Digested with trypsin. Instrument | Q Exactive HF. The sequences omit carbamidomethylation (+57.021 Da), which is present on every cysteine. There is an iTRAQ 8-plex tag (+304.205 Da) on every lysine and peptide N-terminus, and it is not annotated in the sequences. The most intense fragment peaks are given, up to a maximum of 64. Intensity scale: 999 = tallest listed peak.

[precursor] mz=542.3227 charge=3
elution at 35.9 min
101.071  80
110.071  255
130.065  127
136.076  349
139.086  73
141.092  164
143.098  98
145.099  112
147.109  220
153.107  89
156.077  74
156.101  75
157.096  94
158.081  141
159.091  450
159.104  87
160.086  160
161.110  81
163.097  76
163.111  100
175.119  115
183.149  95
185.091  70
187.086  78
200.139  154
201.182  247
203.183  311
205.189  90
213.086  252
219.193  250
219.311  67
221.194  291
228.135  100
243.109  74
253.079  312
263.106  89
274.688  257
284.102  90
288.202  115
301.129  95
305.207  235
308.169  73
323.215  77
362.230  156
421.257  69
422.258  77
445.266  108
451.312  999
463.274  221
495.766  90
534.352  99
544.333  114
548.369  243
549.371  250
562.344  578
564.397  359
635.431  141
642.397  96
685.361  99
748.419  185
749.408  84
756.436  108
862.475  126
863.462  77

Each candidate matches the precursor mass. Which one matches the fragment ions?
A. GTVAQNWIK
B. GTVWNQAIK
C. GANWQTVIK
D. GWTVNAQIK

Answer: B, GTVWNQAIK.

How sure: 99%
Ion assignments:
m/z 101.071: immonium Q
m/z 159.091: immonium W
m/z 305.207: whole tag
m/z 362.230: b1
m/z 445.266: b2-H2O
m/z 451.312: y1
m/z 463.274: b2
m/z 534.352: a3
m/z 544.333: b3-H2O
m/z 562.344: b3
m/z 564.397: y2
m/z 635.431: y3
m/z 748.419: b4